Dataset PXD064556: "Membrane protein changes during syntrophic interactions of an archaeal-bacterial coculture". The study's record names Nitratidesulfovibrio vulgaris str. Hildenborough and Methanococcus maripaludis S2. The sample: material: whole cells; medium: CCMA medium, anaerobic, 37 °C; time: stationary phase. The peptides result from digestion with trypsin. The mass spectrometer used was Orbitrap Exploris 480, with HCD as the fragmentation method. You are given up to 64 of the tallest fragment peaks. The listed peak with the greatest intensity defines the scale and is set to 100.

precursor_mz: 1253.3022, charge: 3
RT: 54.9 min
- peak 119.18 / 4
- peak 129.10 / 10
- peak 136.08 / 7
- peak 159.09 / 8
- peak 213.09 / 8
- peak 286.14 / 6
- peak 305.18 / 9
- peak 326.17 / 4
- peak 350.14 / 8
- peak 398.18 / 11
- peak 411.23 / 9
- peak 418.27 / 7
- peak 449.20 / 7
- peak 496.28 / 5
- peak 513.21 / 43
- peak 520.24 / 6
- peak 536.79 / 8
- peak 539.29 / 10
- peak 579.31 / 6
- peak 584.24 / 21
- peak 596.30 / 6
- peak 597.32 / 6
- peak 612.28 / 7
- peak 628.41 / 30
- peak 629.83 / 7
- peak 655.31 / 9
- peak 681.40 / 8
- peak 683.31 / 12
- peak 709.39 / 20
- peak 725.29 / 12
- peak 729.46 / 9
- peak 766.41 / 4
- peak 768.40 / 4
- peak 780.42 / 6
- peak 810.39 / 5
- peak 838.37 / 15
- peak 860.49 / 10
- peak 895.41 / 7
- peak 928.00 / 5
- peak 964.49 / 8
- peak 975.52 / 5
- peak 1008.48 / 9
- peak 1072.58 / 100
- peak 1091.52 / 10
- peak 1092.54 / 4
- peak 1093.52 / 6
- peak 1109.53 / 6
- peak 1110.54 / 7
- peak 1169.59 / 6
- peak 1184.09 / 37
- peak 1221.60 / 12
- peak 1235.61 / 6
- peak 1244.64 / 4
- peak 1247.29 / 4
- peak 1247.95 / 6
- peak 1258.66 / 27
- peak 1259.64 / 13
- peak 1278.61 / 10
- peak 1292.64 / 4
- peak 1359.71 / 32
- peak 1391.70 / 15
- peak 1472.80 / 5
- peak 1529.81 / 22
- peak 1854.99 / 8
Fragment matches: {"y3 +SAK": 305.18, "y4 +L": 418.27, "y6 +PI": 628.41, "y7 +T": 729.46, "y8 +M": 860.49, "y9 +D": 975.52, "y10 +P": 1072.58, "y10^2": 536.79, "y11 +W": 1258.66, "y11^2": 629.83, "y12 +T": 1359.71, "y13 +I": 1472.80, "y14 +G": 1529.81, "y17 +PDI": 1854.99, "y17^2": 928.00, "y21^2": 1184.09, "b3 +VDA": 286.14, "b4 +Y": 449.20, "b5 +Y": 612.28, "b6 +A": 683.31, "b9 +PAL": 964.49, "b10 +E": 1093.52, "b11 +Q": 1221.60, "b12 +G": 1278.61, "b13 +L": 1391.70, "y1-H2O": 129.10, "a6": 655.31, "prec-H2O^3": 1247.29, "DP internal": 213.09, "PDI internal": 326.17, "DAY internal": 350.14, "PALE internal": 411.23, "PDIGI internal": 496.28, "PWND internal": 513.21, "PALEQ internal": 539.29, "PALEQG internal": 596.30, "PWNDPD internal": 725.29, "Y immonium": 136.08, "W immonium": 159.09}
Putative peptide: VDAYYAPALEQGLPWNDPDIGITWPDMTPILSAK
P(correct): 0.99
PTMs: none
Theoretical neutral mass: 3756.8386 Da
Precursor error: +12.3 ppm
Bond coverage: 21 of 33
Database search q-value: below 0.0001
Taxon: Nitratidesulfovibrio vulgaris
Order not shown by the fragments: V1-A3, P7-L9, P14-D17, P18-I20, P29-I30, S32-K34